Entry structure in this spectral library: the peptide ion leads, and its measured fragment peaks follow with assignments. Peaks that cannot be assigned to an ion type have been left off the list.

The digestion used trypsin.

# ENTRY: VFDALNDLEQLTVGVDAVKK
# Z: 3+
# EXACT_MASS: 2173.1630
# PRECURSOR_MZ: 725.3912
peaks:
102.05 = 105 = imm(E)
120.08 = 999 = imm(F)
129.10 = 296 = y1-H2O
201.12 = 80 = internal TV
219.15 = 672 = a2
235.11 = 60 = internal FD-CO
263.10 = 50 = internal FD
275.21 = 110 = y2
300.16 = 88 = internal DAL
334.14 = 144 = internal FDA
343.16 = 173 = internal LND
362.17 = 152 = b3
433.21 = 103 = b4
560.34 = 105 = y5
716.43 = 526 = y7
815.50 = 308 = y8
916.55 = 608 = y9
1029.63 = 314 = y10
1157.69 = 257 = y11
1286.73 = 319 = y12
1741.96 = 109 = y16
1813.01 = 110 = y17
1928.04 = 306 = y18
ID confidence: fairly high

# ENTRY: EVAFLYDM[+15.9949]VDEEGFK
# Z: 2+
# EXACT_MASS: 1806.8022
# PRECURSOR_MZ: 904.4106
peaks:
120.08 = 437 = imm(F)
129.10 = 999 = y1-H2O
136.08 = 200 = imm(Y)
147.11 = 103 = y1
201.12 = 284 = a2
229.12 = 209 = b2
282.14 = 135 = b3-H2O
300.16 = 247 = b3
429.22 = 103 = b4-H2O
609.28 = 114 = y5
724.31 = 164 = y6
1021.45 = 193 = y9-CH4SO
1085.45 = 273 = y9
1184.51 = 394 = y10-CH4SO
1248.51 = 476 = y10
1297.60 = 220 = y11-CH4SO
1361.60 = 221 = y11
1444.66 = 96 = y12-CH4SO
ID confidence: high